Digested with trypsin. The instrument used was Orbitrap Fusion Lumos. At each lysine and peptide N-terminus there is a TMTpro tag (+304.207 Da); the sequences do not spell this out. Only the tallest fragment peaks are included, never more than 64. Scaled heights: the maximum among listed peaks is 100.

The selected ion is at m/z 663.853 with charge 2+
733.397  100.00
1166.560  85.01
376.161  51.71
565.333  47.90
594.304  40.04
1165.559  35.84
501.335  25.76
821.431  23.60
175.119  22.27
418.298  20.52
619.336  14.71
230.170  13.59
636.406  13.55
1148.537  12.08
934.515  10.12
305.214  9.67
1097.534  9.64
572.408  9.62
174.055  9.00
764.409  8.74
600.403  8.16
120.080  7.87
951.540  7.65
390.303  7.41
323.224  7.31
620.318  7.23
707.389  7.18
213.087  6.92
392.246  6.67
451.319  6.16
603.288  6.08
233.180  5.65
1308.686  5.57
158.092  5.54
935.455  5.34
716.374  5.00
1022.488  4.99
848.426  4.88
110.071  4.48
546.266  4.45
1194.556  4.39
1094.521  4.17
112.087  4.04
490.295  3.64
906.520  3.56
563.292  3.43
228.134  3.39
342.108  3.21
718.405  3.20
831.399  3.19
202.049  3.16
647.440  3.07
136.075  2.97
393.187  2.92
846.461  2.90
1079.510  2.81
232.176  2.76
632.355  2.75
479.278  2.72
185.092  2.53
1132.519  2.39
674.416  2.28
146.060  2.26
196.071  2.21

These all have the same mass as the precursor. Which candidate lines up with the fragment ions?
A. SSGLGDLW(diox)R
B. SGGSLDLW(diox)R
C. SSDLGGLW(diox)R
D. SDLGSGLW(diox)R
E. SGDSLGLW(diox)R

C, that is, SSDLGGLW(diox)R.

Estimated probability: 90%
Identified fragments: 175.119 [y1 +R], 393.187 [y2 +W(diox)], 563.292 [y4 +GL], 620.318 [y5 +G], 733.397 [y6 +L], 848.426 [y7 +D], 935.455 [y8 +S], 392.246 [b1 +S], 479.278 [b2 +S], 594.304 [b3 +D], 707.389 [b4 +L], 764.409 [b5 +G], 821.431 [b6 +G], 934.515 [b7 +L], 158.092 [y1-NH3], 376.161 [y2-NH3], 546.266 [y4-NH3], 603.288 [y5-NH3], 716.374 [y6-NH3], 831.399 [y7-NH3], 906.520 [a7], 228.134 [int(LGG)], 112.087 [imm R-NH3], 305.214 [tag ion]